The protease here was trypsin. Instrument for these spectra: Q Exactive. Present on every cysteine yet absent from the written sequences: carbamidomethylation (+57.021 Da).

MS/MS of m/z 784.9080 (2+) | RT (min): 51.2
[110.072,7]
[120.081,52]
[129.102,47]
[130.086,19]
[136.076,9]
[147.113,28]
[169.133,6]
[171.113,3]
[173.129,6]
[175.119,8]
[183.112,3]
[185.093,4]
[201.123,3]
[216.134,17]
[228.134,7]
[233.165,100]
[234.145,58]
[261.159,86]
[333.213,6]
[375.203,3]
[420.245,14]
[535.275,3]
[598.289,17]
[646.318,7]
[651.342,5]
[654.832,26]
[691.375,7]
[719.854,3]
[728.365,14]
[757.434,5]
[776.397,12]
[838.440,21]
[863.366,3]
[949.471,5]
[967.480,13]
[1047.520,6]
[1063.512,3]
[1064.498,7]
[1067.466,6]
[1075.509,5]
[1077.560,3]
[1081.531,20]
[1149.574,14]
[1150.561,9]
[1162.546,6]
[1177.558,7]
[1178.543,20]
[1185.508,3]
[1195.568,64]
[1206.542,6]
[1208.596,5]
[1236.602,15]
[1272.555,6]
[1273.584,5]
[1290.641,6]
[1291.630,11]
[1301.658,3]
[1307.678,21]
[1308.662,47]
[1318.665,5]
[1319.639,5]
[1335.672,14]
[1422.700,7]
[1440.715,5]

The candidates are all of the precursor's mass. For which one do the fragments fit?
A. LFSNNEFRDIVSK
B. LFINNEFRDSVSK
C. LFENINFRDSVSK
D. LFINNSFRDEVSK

B: LFINNEFRDSVSK.

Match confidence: 99%
Fragment annotation: 120.081 is imm. F, 129.102 is y1-H2O+, 130.086 is y1-NH3+, 147.113 is y1+, 216.134 is y2-H2O+, 228.134 is IN internal, 233.165 is a2+, 234.145 is y2+, 261.159 is b2+, 333.213 is y3+, 375.203 is FIN internal, 420.245 is y4+, 535.275 is y5+, 598.289 is y10++, 646.318 is y11-NH3++, 654.832 is y11++, 691.375 is y6+, 719.854 is y12-NH3++, 728.365 is y12++, 776.397 is p-NH3++, 838.440 is y7+, 949.471 is y8-H2O+, 967.480 is y8+, 1063.512 is y9-H2O+, 1064.498 is y9-NH3+, 1081.531 is y9+, 1149.574 is b9+, 1177.558 is y10-H2O+, 1178.543 is y10-NH3+, 1195.568 is y10+, 1236.602 is b10+, 1290.641 is y11-H2O+, 1291.630 is y11-NH3+, 1307.678 is a11+, 1308.662 is y11+, 1335.672 is b11+, 1422.700 is b12+